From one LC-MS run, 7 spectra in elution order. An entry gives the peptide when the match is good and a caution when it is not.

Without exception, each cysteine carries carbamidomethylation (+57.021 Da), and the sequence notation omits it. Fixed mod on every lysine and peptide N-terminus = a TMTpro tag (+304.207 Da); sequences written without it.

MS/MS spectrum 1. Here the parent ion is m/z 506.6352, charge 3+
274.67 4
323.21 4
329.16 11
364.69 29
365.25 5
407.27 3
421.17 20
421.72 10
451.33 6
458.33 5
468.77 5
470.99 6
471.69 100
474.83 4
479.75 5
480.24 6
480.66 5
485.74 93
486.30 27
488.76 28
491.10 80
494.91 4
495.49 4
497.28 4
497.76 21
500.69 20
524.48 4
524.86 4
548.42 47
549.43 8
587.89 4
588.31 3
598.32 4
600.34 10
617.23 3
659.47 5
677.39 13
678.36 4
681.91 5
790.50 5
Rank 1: TGGHAIEPK (more likely than not)
Measured neutral mass: 1516.884 Da
Labelled peaks: 329.16: b4++, 364.69: b5++, 421.17: b6++, 451.33: y1, 485.74: b7++, 500.69: precursor-H2O+++, 548.42: y2, 549.43: y2 13C, 659.47: y3-H2O, 677.39: y3, 678.36: y3 13C, 790.50: y4

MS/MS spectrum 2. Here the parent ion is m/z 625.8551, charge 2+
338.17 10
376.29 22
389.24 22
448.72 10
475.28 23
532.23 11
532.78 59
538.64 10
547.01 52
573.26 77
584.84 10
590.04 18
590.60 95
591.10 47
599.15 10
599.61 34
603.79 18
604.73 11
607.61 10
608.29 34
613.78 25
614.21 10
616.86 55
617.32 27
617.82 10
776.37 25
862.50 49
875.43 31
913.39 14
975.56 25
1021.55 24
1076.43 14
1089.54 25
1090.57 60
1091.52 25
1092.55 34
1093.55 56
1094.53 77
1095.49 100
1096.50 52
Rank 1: AVSNGELTR (more likely than not)
Measured neutral mass: 1249.696 Da
Labelled peaks: 376.29: b1, 389.24: y3, 475.28: b2, 616.86: precursor-H2O++, 776.37: y7, 862.50: b6, 875.43: y8, 975.56: b7

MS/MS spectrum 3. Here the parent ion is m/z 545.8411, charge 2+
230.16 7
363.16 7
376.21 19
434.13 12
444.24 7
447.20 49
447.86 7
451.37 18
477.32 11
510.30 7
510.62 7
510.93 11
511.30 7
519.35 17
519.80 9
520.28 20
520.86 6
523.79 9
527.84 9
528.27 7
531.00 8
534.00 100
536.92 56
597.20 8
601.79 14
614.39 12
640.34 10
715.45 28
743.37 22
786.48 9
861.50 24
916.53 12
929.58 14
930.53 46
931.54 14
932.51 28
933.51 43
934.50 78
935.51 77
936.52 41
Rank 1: no confident match
Measured neutral mass: 1089.668 Da

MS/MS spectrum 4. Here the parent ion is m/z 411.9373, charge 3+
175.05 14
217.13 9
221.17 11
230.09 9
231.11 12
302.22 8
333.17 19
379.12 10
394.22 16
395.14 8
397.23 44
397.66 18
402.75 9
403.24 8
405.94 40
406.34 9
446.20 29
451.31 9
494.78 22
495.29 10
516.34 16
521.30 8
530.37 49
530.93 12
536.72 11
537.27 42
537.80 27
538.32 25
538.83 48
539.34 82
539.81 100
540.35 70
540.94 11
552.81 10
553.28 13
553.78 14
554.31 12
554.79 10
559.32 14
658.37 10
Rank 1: RLTLLSAR (highly likely)
Measured neutral mass: 1232.790 Da; Stretches of unproven order: L2-T3
Labelled peaks: 175.05: y1, 231.11: b1++, 333.17: y3, 405.94: precursor-H2O+++, 446.20: y4, 451.31: b5++, 494.78: b6++, 530.37: b7++, 559.32: y5, 658.37: b3-NH3

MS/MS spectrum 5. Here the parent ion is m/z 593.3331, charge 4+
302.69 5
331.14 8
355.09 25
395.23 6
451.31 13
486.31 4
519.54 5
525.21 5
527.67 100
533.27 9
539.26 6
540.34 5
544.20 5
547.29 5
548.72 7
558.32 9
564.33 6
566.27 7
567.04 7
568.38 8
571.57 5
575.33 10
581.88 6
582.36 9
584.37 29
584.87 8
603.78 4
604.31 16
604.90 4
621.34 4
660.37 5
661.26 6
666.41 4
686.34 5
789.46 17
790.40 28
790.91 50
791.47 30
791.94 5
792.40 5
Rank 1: unidentified
Measured neutral mass: 2369.303 Da

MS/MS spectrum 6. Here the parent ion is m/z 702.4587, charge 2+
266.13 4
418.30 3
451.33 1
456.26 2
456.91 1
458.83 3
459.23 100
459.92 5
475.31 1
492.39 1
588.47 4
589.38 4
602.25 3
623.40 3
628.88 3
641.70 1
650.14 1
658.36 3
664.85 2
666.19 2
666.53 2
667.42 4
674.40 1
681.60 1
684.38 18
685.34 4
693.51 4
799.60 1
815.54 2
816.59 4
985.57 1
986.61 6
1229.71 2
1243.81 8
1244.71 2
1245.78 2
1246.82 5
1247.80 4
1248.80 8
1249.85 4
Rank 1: no peptide assigned
Measured neutral mass: 1402.903 Da

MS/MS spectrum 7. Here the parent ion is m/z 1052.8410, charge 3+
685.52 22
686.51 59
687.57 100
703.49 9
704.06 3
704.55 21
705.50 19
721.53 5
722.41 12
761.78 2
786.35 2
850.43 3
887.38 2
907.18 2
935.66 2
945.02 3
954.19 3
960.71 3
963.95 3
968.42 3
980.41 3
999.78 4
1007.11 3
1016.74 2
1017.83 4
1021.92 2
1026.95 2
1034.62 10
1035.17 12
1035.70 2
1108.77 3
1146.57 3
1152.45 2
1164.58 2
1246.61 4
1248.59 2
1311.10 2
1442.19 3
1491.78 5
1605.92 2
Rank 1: no peptide assigned
Measured neutral mass: 3155.501 Da

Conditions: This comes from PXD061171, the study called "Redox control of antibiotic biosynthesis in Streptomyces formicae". Biological source: Streptomyces formicae. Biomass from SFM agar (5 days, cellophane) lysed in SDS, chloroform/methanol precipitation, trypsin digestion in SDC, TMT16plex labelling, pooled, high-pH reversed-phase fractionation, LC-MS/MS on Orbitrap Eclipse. Recorded for this sample: material: whole-cell biomass; medium: SFM agar; time: 5 days growth. Enzyme: trypsin. These are CID spectra acquired on Orbitrap Eclipse. Expect fragment mass errors of up to 0.5 m/z.